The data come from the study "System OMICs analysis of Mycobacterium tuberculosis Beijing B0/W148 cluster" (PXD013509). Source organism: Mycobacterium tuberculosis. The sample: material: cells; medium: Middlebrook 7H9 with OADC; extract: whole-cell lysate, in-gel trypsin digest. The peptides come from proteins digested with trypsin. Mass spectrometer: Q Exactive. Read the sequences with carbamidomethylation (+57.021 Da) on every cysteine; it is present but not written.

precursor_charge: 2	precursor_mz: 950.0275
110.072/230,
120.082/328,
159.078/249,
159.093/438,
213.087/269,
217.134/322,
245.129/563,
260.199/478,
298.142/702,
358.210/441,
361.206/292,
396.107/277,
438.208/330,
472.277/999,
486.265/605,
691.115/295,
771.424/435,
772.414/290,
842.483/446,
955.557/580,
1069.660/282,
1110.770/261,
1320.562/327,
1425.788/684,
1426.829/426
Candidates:
1) DSIGTPFLLLAGLEPDLK (confidence 0.60)
Observed mass: 1898.040 Da
Fragment matches: immonium F at 120.082; y2 at 260.199; b3-H2O at 298.142; internal PFL at 358.210; y4 at 472.277; y7 at 771.424; y9 at 955.557